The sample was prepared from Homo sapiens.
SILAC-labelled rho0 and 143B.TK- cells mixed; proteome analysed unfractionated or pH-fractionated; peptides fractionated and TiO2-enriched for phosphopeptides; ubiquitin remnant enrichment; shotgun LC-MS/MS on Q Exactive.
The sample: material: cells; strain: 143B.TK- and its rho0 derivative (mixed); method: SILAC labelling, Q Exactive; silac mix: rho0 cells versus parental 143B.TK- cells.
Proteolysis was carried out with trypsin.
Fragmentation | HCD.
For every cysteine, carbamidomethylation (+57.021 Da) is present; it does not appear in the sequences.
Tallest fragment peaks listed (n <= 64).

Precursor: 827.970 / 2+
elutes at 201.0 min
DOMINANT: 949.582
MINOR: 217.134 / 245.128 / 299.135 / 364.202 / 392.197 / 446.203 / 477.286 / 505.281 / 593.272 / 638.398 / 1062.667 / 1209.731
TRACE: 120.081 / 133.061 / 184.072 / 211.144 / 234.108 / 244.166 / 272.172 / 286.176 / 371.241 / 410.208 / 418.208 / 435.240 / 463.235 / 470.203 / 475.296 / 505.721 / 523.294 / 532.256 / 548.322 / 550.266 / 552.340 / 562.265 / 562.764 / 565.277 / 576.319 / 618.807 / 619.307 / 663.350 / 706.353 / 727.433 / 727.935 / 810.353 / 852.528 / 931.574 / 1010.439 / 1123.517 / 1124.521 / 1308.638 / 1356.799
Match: [Carbamyl]-SAPFFIPTIPGLVPR
Conf.: secure, 99%
Competing matches: none in contention
Monoisotopic mass: 1653.9243 Da
Intensity explained: 81%
Protein's organism: Homo sapiens
Measured neutral mass: 1653.925 Da
Identified fragments: y9 949.582, b4 446.203, internal PFF 392.197, b5 593.272, y6 638.398, internal PF 245.128, y10 1062.667, internal PF-CO 217.134, internal PFFI 505.281, b3 299.135, y11 1209.731, y2 272.172, a4 418.208, a5 565.277, b6 706.353, imm(F) 120.081, internal APFF 463.235, b2-H2O 184.072, y13++ M+1 727.935, y3 371.241, y13++ 727.433, y8 852.528, y12 1356.799, y9++ 475.296, internal IP 211.144, y9-H2O 931.574